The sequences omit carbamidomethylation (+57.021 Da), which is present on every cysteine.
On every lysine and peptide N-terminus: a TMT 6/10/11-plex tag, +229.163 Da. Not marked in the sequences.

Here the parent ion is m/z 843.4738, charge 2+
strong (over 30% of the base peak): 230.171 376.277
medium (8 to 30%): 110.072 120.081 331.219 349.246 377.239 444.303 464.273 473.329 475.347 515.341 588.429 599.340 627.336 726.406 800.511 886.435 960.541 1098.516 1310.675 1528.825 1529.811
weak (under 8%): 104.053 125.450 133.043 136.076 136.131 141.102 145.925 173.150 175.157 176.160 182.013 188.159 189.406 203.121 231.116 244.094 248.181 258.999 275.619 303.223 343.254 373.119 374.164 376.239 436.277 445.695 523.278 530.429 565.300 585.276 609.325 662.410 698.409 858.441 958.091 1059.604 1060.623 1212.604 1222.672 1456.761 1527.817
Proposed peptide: FSYVCPDLVK (0.99)
PTMs: only the fixed ones | Theoretical neutral mass: 1684.9264 Da | Precursor mass error: +3.9 ppm | Bonds covered: 8 of 9 | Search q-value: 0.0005 | Measured neutral mass: 1684.933 Da | Residues the ladder does not order: P6-D7
Peak annotations: 120.081 -> imm(F) | 133.043 -> imm(C(cam)) | 136.076 -> imm(Y) | 230.171 -> intact tag | 349.246 -> a1 | 373.119 -> int(CPD) | 376.277 -> y1 | 377.239 -> b1 | 436.277 -> a2 | 464.273 -> b2 | 475.347 -> y2 | 588.429 -> y3 | 599.340 -> a3 | 609.325 -> b3-H2O | 627.336 -> b3 | 698.409 -> a4 | 726.406 -> b4 | 800.511 -> y5 | 858.441 -> a5 | 886.435 -> b5 | 960.541 -> y6 | 1059.604 -> y7 | 1098.516 -> b7 | 1222.672 -> y8 | 1310.675 -> b9

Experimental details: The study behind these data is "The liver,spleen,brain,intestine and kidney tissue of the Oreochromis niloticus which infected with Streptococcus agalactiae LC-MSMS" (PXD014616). The sample was taken from Oreochromis niloticus niloticus. The sample: fraction: 5. Digestion of the proteins employed trypsin. Instrument: Q Exactive, HCD.